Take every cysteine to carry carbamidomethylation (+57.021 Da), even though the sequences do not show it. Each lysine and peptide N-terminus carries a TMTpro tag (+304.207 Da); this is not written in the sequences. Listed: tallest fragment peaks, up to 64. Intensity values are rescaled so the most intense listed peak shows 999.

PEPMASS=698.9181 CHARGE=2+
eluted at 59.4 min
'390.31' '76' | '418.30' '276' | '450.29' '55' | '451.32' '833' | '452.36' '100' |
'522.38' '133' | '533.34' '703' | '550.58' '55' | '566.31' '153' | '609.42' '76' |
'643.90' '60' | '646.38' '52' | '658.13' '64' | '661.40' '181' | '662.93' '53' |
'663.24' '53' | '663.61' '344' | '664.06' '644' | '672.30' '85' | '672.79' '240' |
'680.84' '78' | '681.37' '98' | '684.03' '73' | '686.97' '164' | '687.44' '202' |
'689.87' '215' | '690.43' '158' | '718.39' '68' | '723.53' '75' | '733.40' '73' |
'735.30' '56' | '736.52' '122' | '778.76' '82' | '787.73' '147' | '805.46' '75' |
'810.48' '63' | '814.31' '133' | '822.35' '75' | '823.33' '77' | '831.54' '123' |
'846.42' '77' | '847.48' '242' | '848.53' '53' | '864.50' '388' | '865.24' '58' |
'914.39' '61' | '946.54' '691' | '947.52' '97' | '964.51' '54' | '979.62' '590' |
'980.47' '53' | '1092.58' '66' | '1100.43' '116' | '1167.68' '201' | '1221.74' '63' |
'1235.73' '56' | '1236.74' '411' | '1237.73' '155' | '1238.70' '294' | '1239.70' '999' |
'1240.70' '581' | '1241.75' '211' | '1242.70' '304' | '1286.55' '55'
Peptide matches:
  IDQGLDK: 99%
Modified residues: only the fixed ones | Elemental formula: C49[13C]14H107N11[15N]4O19 | Precursor error: -0.2 ppm | Intensity explained: 41% | Bonds covered: 6 of 6 | Protein match: Antitoxin (KY5_5916c, A0A291QHH2) | Residues the ladder does not order: none
Identified fragments: [(390.31, "a1"), (418.30, "b1"), (451.32, "y1"), (452.36, "y1 iso1"), (533.34, "b2"), (566.31, "y2"), (661.40, "b3"), (689.87, "precursor-H2O++"), (718.39, "b4"), (736.52, "y4"), (831.54, "b5"), (846.42, "y5-H2O"), (847.48, "y5-NH3"), (848.53, "y5-NH3 iso1"), (864.50, "y5"), (946.54, "b6"), (947.52, "b6 iso1"), (979.62, "y6"), (980.47, "y6 iso1")]

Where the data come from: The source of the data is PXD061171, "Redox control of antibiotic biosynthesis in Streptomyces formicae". Sample from Streptomyces formicae. Recorded for this sample: material: whole-cell biomass; medium: SFM agar; time: 5 days growth. Digested with trypsin. These are CID spectra acquired on Orbitrap Eclipse. Fragment tolerance: 0.5 m/z.